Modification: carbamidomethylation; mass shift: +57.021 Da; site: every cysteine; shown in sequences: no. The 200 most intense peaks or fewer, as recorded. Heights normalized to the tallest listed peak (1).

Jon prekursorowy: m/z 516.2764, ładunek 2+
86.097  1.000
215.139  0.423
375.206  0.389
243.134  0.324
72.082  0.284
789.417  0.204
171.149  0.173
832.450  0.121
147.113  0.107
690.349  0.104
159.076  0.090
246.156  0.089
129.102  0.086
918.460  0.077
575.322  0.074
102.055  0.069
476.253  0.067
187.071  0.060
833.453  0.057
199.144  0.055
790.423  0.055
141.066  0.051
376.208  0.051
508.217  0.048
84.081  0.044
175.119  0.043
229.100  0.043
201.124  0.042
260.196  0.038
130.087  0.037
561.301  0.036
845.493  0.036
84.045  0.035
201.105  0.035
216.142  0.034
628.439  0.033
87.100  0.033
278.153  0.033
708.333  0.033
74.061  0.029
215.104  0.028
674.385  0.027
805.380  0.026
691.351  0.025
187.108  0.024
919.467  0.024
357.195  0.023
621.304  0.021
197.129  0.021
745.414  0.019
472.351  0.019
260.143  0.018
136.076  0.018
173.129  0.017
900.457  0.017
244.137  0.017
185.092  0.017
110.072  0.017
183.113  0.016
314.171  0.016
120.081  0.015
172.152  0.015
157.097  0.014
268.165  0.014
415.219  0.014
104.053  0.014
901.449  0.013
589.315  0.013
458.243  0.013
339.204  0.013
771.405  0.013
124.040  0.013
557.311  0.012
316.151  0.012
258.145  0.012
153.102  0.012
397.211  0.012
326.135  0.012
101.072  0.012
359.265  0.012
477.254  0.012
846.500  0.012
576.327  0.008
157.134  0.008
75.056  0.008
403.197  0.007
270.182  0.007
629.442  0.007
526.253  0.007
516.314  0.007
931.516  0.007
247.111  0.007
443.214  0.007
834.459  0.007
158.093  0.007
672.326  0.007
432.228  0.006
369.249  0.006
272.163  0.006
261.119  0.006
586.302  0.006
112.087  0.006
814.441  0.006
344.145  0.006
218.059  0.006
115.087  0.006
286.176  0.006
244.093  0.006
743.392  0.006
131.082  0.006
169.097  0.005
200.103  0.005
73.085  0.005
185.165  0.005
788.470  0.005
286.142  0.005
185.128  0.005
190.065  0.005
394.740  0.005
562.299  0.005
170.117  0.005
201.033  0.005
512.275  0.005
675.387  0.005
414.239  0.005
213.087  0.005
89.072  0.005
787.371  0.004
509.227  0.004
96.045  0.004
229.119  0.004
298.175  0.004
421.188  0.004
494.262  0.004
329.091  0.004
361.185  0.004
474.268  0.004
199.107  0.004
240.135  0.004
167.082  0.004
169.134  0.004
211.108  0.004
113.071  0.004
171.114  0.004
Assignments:
mz,ion
72.082,imm V
73.085,imm V M+1
74.061,imm T
84.045,imm E-H2O
84.081,imm K-NH3
86.097,imm L/I
87.100,imm L/I M+1
102.055,imm E
104.053,imm M
129.102,y1-H2O
130.087,y1-NH3
147.113,y1
171.114,int TP-CO
173.129,int VT-CO
183.113,int VT-H2O
187.108,int VD-CO
199.107,int TP
201.105,int PM-CO
201.124,int VT
211.108,int EV-H2O
215.104,int VD
215.139,a2
216.142,a2 M+1
229.100,int PM
229.119,int EV
243.134,b2
244.137,b2 M+1
260.143,y2-H2O
278.153,y2
298.175,int VTP
314.171,int VDV
316.151,int DVT
326.135,int EVD-H2O
344.145,int EVD
357.195,y3-H2O
375.206,y3
376.208,y3 M+1
415.219,int VDVT
443.214,int EVDV
458.243,y4-H2O
476.253,y4
477.254,y4 M+1
557.311,y5-H2O
575.322,y5
576.327,y5 M+1
690.349,y6
691.351,y6 M+1
771.405,y7-H2O
789.417,y7
790.423,y7 M+1
900.457,y8-H2O
918.460,y8
919.467,y8 M+1
Interpretation: IEVDVTPMK
Estimated probability: 99%
Competing matches: none
Elemental formula: C45H78N10O15S
Monoisotopic mass: 1030.5369 Da
Precursor mass error: +1.3 ppm
Share of listed intensity explained: 71%
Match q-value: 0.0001
Protein: Large ribosomal subunit protein bL25 (rplY, Q1D293)
Taxon: Myxococcus xanthus
Measured neutral mass: 1030.538 Da
Order taken from the database: none

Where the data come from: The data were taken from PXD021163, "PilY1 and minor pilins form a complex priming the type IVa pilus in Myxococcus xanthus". Sampled organism(s): Myxococcus xanthus DK 1622. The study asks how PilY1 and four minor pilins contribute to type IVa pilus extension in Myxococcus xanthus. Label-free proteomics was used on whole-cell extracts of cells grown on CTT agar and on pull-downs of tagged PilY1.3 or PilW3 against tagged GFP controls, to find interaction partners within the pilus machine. Experimental condition: strain: DK1622 derivative. Proteolysis: trypsin. Mass spectrometer used: Q Exactive.